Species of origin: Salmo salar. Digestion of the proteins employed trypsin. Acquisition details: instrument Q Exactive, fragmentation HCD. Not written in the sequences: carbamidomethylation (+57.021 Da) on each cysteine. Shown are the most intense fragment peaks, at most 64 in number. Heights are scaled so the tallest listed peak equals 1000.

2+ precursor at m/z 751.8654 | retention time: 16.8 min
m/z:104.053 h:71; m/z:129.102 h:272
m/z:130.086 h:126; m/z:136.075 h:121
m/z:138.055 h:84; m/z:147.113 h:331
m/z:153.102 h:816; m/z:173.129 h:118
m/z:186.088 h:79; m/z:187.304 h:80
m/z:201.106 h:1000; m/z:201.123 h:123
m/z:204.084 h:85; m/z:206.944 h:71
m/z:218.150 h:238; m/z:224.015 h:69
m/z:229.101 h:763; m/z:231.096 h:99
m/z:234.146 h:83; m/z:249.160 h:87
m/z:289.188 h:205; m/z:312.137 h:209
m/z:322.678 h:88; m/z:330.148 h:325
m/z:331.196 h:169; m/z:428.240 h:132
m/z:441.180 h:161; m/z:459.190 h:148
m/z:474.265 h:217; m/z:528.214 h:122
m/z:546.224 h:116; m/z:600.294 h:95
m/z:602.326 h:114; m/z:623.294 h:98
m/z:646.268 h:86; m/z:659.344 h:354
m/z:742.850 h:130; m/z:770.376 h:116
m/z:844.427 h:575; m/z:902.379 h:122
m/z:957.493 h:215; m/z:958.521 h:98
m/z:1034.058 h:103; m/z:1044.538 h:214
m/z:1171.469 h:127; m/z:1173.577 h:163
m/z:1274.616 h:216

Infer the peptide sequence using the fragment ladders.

Converting the precursor at m/z 751.8654 (2+) to neutral mass gives 1501.716 Da.

Stepping through the y ions from the C-terminus, beginning from water plus a proton (19.018):
y1 147.113: +128.095 = K
y2 218.150: +71.037 = A
y3 289.188: +71.038 = A
y5 474.265: +185.077 = tentatively A + N, or G + Q, order unknown
y6 602.326: +128.061 = Q
y7 659.344: +57.018 = G
y9 844.427: +185.083 = tentatively A + N, or G + Q, order unknown
y10 957.493: +113.066 = L/I
y11 1044.538: +87.045 = S
y12 1173.577: +129.039 = E
y13 1274.616: +101.039 = T
Intact peptide (MH+) less the final y ion: 228.11 = tentatively D + L/I, or E + V, or M + P, order unknown

Start at 1.007 (a proton) and follow the b series from the N-terminus:
b2 229.101: +228.094 = tentatively D + L/I, or E + V, or M + P, or N + N, order unknown
b3 330.148: +101.047 = T
b4 459.190: +129.042 = E
b5 546.224: +87.034 = S

Result: [228.094]TESL[185.083]GQ[185.077]AAK, incomplete where a mass is shown. L stands for leucine or isoleucine, which have the same mass.

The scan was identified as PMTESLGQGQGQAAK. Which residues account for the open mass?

228.094 = PM (calculated 228.093)
185.083 = GQ (calculated 185.080)
185.077 = GQ (calculated 185.080)
Calculated mass 1501.719 Da; observed 1501.716 Da.

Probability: 99%
Explained peaks: 201.106 -> a2, 229.101 -> b2, 844.427 -> y9, 659.344 -> y7, 147.113 -> y1, 330.148 -> b3, 129.102 -> y1-18, 218.150 -> y2, 474.265 -> y5, 1274.616 -> y13, 957.493 -> y10, 1044.538 -> y11, 312.137 -> b3-18, 289.188 -> y3, 1173.577 -> y12, 441.180 -> b4-18, 459.190 -> b4, 742.850 -> precursor-18(2+), 130.086 -> y1-17, 201.123 -> y2-17, 528.214 -> b5-18, 546.224 -> b5, 770.376 -> y8-17, 602.326 -> y6, 231.096 -> internal-TE, 186.088 -> internal-GQ, 104.053 -> M immonium